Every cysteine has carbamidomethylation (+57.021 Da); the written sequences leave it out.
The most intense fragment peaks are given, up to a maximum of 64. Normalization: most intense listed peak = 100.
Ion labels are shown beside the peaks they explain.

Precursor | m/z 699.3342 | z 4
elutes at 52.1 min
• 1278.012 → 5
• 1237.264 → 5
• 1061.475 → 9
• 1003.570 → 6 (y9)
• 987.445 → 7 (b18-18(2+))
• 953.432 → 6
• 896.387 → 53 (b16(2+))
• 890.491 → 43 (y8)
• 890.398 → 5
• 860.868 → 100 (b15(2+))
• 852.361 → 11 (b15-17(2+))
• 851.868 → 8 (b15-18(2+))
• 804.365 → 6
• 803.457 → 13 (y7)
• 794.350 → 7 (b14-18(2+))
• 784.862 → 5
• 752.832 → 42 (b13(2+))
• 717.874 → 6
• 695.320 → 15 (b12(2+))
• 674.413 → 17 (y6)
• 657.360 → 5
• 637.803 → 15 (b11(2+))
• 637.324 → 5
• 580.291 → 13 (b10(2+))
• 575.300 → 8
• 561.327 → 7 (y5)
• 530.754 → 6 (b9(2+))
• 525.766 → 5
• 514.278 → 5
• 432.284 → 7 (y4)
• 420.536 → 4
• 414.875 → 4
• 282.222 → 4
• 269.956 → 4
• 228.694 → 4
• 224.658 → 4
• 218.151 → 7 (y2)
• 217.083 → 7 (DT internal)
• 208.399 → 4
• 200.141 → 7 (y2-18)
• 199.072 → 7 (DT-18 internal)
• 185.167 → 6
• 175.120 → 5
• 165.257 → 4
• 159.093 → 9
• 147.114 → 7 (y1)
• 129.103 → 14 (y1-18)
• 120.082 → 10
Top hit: RTSNACDRVVDDDTDALSELETLAK, probability 0.99
Modified residues: only the fixed ones; Molecular formula: C112H188N34O47S; Calculated monoisotopic mass: 2793.3087 Da; Error: -0.4 ppm; Matched intensity: 75%; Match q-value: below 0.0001; Protein match: Chromodomain-helicase-DNA-binding protein 7 (LOC113501251, A0A7E5WBN9); Taxon: Trichoplusia ni; Precursor neutral mass: 2793.308 Da; Residues whose order the peaks leave open: R1-V9, T14-D15, T22-L23

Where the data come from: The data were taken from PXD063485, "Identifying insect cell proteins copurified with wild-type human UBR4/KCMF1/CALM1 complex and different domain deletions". Sample: Trichoplusia ni. Conditions of this sample: strain: High Five cells; material: purified recombinant human UBR4/KCMF1/CALM1 complex with copurified insect proteins; extract: HisTrap affinity and size-exclusion purification. The protease used was trypsin. Recorded with HCD fragmentation (instrument: Orbitrap Exploris 480).